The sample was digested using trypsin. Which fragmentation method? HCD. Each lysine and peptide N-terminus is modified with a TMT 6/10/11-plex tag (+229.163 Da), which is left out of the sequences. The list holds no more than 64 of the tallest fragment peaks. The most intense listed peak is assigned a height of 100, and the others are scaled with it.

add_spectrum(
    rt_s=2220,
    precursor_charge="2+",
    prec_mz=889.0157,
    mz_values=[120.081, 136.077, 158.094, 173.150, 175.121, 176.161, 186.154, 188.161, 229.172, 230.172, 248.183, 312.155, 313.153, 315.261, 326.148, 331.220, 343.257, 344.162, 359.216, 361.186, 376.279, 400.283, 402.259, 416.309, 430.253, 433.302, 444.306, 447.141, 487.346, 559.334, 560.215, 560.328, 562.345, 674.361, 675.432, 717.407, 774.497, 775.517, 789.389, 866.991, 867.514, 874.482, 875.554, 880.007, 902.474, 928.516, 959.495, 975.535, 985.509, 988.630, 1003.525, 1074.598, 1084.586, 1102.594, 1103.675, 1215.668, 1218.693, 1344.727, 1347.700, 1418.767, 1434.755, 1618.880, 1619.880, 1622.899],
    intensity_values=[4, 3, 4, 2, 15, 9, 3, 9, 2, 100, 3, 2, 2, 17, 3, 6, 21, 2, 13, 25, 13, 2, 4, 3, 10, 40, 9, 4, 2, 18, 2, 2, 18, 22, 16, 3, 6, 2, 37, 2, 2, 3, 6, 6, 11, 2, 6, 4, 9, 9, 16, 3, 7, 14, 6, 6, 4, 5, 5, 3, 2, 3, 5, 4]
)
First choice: LTDDDLTVIEGK, probability 0.99
PTMs: only the fixed ones
Elemental formula: C72[13C]8H135N15[15N]2O27
Theoretical neutral mass: 1775.9922 Da
Precursor error: +13.8 ppm
Bonds covered: 11 of 11
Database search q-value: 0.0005
Measured neutral mass: 1776.017 Da
Fragment annotation: 230.172 tag ion, 315.261 a1, 343.257 b1, 376.279 y1, 416.309 a2, 433.302 y2, 444.306 b2, 447.141 int TDDD, 559.334 b3, 562.345 y3, 674.361 b4, 675.432 y4, 774.497 y5, 789.389 b5, 874.482 a6, 875.554 y6, 880.007 p-H2O++, 902.474 b6, 985.509 b7-H2O, 988.630 y7, 1003.525 b7, 1074.598 a8, 1084.586 b8-H2O, 1102.594 b8, 1215.668 b9, 1218.693 y9, 1344.727 b10, 1434.755 y11